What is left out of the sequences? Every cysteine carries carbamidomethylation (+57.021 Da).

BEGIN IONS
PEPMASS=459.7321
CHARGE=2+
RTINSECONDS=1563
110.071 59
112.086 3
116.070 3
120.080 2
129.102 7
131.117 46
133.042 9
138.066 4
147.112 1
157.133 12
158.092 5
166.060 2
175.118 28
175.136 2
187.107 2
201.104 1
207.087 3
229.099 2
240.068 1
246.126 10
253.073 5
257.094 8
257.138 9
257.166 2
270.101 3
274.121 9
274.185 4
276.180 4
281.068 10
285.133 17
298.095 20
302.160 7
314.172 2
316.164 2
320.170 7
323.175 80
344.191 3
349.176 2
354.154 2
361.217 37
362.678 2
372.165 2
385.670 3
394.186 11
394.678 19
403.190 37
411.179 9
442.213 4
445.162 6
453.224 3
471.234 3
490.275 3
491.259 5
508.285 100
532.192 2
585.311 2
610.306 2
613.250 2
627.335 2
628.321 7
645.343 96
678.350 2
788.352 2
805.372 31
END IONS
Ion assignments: 175.118 [y_1 +R]; 274.185 [y_2 +V]; 361.217 [y_3 +S]; 508.285 [y_4 +F]; 645.343 [y_5 +H]; 323.175 [y_5(2+)]; 805.372 [y_6 +C]; 403.190 [y_6(2+)]; 274.121 [b_2 +LC]; 411.179 [b_3 +H]; 158.092 [y_1-NH3]; 344.191 [y_3-NH3]; 490.275 [y_4-H2O]; 491.259 [y_4-NH3]; 627.335 [y_5-H2O]; 628.321 [y_5-NH3]; 314.172 [y_5-H2O(2+)]; 788.352 [y_6-NH3]; 394.186 [y_6-H2O(2+)]; 394.678 [y_6-NH3(2+)]; 246.126 [a_2]; 187.107 [int SV]; 257.138 [int HF-CO]; 270.101 [int CH-CO]; 285.133 [int HF]; 298.095 [int CH]; 354.154 [int HFS-H2O]; 372.165 [int HFS]; 445.162 [int CHF]; 471.234 [int HFSV]; 532.192 [int CHFS]; 110.071 [immonium H]; 112.086 [immonium R-NH3]; 120.080 [immonium F]; 133.042 [immonium C(cam)]
First choice: LCHFSVR
Chance of being right: 99%
Explained intensity: 81% | Cleavages seen: 6 of 6 | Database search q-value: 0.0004 | Taxon: Homo sapiens | Neutral mass: 917.450 Da | Specificity: one end was not made by the enzyme | Residues whose order the peaks leave open: none

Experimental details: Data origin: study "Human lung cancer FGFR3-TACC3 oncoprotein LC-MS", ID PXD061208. The sample derives from Homo sapiens. Sample conditions: strain: A549; material: cell lysate immunoprecipitate; extract: anti-FLAG immunoprecipitation. Enzyme used for proteolysis: trypsin. Instrument: Orbitrap Exploris 480 (fragmentation by HCD).